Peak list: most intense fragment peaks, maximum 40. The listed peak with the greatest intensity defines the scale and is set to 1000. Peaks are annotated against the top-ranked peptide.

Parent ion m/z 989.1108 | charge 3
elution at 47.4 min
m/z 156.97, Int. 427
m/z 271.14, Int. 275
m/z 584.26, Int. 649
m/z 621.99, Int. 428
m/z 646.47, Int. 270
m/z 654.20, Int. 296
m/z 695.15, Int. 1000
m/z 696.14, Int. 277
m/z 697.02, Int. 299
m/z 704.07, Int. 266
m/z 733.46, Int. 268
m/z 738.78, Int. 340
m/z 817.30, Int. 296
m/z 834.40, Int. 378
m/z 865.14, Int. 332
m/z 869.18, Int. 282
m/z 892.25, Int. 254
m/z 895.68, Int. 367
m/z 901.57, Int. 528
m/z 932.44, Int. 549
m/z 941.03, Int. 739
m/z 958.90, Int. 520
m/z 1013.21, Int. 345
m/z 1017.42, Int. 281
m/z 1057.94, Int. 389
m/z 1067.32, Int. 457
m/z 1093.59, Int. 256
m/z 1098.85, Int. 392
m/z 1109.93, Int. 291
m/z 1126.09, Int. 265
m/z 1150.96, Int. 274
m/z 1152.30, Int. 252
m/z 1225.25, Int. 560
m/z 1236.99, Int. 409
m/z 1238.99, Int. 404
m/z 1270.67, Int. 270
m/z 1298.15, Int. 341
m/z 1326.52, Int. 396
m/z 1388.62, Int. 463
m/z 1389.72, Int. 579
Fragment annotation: 584.26 (y5), 646.47 (y12^2+), 1388.62 (y13), 695.15 (y13^2+), 738.78 (y14^2+), 1067.32 (y20^2+), 1326.52 (y25^2+), 704.07 (b8), 654.20 (y6-NH3), 958.90 (y18^2+ or b19-H2O^2+)
Likeliest peptide: GGSLGCQTETDPDTQSPPYMGATSPPKDK 0.90
Modifications: none; Monoisotopic mass: 2964.3117 Da; Precursor mass error: -0.4 ppm; Intensity explained: 30%; Cleavages seen: 7 of 28; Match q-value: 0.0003; Protein: Protein piccolo (Pclo, Q9QYX7); Location: 3491-3519

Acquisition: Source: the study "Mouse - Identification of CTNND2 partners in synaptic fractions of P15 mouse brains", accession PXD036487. Sampled organism(s): Mus musculus. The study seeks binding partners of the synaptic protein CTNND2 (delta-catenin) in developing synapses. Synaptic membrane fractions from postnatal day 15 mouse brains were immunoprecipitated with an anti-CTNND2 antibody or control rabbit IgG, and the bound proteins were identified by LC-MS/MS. Cleaved with trypsin. Fragmentation by HCD; spectra measured on Orbitrap Fusion. Low-resolution MS/MS; allow 0.5 m/z on fragment masses.